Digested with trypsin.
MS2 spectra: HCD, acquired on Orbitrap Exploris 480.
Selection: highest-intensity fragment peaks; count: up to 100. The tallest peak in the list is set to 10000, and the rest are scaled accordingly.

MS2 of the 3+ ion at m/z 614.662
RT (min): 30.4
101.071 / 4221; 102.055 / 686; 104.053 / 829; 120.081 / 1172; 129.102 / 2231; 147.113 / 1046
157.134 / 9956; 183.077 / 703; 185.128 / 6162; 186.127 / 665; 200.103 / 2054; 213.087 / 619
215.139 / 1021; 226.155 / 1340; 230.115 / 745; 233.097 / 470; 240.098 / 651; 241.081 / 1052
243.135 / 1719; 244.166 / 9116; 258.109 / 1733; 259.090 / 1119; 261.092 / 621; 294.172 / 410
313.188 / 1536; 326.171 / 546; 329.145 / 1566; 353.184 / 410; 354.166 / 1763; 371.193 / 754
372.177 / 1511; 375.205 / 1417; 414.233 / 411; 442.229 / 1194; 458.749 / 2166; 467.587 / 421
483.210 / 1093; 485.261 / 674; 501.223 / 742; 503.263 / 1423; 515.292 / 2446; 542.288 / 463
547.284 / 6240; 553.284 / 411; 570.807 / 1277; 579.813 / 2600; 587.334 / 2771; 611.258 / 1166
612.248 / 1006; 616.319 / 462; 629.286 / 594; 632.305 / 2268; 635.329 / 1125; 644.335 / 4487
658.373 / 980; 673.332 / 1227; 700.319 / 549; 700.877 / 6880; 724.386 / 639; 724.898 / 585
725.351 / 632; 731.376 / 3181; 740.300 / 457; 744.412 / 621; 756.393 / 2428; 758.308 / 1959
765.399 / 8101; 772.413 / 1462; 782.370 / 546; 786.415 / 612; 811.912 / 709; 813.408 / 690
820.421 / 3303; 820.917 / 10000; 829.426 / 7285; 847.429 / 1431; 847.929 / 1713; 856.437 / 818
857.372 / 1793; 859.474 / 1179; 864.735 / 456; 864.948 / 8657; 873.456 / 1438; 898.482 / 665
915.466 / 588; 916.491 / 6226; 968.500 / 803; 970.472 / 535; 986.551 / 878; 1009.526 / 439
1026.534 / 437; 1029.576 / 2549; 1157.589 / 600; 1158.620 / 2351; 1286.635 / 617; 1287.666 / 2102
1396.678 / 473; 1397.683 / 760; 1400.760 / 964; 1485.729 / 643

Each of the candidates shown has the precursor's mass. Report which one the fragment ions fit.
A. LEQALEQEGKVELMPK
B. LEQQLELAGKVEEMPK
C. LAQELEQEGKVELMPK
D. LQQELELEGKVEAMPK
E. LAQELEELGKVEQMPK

Final answer: E, LAQELEELGKVEQMPK.

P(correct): 0.99
Fragment annotation: 101.071: imm. Q; 102.055: imm. E; 104.053: imm. M; 129.102: y1-H2O+; 147.113: y1+; 157.134: a2+; 185.128: b2+; 200.103: internal-AQ; 215.139: internal-EL-CO; 226.155: y2-H2O+; 230.115: internal-QE-CO; 240.098: internal-QE-H2O; 241.081: internal-EE-H2O; 243.135: internal-EL; 244.166: y2+; 258.109: internal-QE; 259.090: internal-EE; 313.188: b3+; 329.145: internal-AQE; 353.184: internal-QEL-H2O; 354.166: internal-ELE-H2O; 371.193: internal-QEL; 372.177: internal-ELE; 375.205: y3+; 414.233: a4+; 442.229: b4+; 458.749: y8++; 485.261: internal-LEEL; 501.223: internal-ELEE; 503.263: y4+; 515.292: y9++; 553.284: y14+++; 570.807: y10-H2O++; 579.813: y10++; 632.305: y5+; 635.329: y11-H2O++; 644.335: y11++; 700.877: y12++; 731.376: y6+; 756.393: y13-H2O++; 765.399: y13++; 813.408: b7+; 820.421: y14-H2O++; 820.917: y14-NH3++; 829.426: y14++; 856.437: y15-NH3++; 859.474: y7+; 864.948: y15++; 898.482: y8-H2O+; 916.491: y8+; 1029.576: y9+; 1158.620: y10+; 1287.666: y11+; 1400.760: y12+